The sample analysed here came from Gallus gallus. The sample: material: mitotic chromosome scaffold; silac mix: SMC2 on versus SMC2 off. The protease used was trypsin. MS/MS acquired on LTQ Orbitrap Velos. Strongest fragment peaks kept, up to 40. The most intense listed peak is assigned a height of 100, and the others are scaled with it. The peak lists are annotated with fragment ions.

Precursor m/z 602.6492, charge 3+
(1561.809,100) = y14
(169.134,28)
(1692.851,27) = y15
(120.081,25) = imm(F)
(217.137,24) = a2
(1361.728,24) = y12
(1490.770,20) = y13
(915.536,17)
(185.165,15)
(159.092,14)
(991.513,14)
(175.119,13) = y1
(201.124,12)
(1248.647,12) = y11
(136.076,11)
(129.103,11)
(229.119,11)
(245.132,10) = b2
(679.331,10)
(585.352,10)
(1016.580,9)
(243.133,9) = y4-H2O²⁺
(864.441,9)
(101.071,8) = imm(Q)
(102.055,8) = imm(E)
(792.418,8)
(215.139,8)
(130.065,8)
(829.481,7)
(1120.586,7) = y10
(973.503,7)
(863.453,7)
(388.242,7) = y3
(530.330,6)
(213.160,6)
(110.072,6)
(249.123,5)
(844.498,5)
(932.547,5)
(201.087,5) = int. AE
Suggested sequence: LMAELQNVSGIFDGRR
Assignment confidence: 0.99
Modifications: none
Calculated mass: 1804.9254 Da
Backbone bonds with an ion: 8 of 15
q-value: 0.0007